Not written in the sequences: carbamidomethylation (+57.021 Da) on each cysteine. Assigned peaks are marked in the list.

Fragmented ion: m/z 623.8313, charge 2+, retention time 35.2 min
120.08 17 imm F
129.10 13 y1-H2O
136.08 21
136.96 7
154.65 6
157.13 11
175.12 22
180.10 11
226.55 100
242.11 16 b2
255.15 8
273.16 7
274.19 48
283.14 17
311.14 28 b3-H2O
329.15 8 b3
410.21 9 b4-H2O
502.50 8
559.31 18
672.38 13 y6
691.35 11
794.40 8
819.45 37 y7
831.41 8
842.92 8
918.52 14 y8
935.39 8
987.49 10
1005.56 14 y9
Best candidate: (ac)-AQSVFASRPNK
Estimated probability: 90%
PTMs: acetylation on the N-terminus; Mass error: +1.2 ppm; Matched intensity: 33%; Cleavages seen: 4 of 10; Neutral mass: 1245.648 Da

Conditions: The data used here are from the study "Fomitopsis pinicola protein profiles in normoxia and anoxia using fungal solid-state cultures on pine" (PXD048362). Sample from Fomitopsis pinicola. Peptides were produced with trypsin as the protease. Mass spectrometer used: Orbitrap Exploris 480.